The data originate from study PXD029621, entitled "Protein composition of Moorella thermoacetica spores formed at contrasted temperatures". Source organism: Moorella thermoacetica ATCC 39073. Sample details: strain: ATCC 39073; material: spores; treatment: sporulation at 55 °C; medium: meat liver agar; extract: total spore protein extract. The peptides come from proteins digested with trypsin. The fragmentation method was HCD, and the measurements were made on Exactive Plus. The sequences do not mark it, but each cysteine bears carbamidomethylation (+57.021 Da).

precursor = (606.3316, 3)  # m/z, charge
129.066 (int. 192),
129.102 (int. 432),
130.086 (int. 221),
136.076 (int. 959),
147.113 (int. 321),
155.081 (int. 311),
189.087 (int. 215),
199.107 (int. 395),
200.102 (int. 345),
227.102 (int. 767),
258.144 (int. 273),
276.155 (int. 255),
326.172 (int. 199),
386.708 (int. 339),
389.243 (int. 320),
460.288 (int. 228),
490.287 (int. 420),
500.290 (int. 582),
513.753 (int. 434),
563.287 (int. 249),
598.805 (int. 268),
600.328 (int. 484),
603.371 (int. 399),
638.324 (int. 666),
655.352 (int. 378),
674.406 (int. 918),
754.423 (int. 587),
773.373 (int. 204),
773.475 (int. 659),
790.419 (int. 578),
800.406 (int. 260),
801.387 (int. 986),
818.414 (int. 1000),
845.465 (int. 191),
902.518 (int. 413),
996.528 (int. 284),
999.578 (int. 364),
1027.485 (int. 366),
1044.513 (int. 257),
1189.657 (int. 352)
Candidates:
1. QALREGYPEVALTLEK: confident, 99%
Formula: C81H133N21O26 | Calculated mass: 1815.9731 Da | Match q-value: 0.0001 | Observed mass: 1815.973 Da
Peak annotations: 818.41 b7 | 801.39 b7-NH3 | 136.08 immonium Y | 674.41 y6 | 227.10 internal-PE | 638.32 b6-NH3 | 773.48 y7 | 500.29 y9²⁺ | 790.42 a7 | 600.33 p-H2O³⁺ | 513.75 b9-H2O²⁺ | 129.10 y1-H2O | 490.29 y4 | 902.52 y8 | 603.37 y5 | 199.11 internal-PE-CO | 655.35 b6 | 1027.49 b9-NH3 | 999.58 y9 | 200.10 b2 | 147.11 y1 | 389.24 y3 | 258.14 y2-H2O | 598.81 b11-H2O²⁺ | 800.41 b7-H2O | 1044.51 b9 | 276.16 y2 | 563.29 b10-H2O²⁺ | 130.09 y1-NH3 | 326.17 internal-PEV